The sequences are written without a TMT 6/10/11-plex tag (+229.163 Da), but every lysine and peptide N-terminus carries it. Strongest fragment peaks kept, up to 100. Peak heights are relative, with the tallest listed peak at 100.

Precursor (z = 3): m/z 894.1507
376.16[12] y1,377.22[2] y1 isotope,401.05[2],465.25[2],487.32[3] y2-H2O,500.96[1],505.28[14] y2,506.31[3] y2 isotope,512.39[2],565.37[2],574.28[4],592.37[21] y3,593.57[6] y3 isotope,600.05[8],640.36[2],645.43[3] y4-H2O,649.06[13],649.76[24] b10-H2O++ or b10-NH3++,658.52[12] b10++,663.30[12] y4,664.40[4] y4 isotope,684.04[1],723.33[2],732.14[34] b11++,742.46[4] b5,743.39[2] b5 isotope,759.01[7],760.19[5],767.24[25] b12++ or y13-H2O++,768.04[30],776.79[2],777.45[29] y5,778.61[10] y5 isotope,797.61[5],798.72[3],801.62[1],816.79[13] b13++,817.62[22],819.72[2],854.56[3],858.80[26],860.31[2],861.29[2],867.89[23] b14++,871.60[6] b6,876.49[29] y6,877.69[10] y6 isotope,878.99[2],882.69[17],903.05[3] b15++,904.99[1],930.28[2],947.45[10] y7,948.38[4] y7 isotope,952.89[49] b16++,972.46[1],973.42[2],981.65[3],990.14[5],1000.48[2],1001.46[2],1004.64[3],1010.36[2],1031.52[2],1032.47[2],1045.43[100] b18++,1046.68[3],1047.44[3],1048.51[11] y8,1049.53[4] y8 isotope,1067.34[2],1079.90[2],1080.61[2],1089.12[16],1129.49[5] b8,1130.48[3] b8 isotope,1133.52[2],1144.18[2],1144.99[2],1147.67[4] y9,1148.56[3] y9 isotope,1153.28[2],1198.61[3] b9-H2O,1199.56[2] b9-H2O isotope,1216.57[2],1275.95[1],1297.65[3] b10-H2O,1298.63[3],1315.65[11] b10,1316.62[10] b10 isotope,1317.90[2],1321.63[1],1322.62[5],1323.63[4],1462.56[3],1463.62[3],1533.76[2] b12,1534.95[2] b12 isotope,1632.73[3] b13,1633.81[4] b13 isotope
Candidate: IQSALEEESVFAVTAVNASEK, 0.99
PTMs: only the fixed ones
Formula: C112[13C]8H196N26[15N]2O40
From protein: Nuclear pore complex protein Nup107 (NUP107, P57740)
Residues: 230-250
Organism: Homo sapiens
Stretches of unproven order: I1-L5, S9-V10

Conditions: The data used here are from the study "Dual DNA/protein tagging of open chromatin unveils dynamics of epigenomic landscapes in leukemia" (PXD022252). Organism: Homo sapiens. Sample details: material: nuclear lysate; extract: streptavidin enrichment of biotin-tagged chromatin proteins. Protease: trypsin. Precursors were fragmented using CID; instrument: LTQ Orbitrap. The fragment scans are low resolution (about ±0.5 m/z).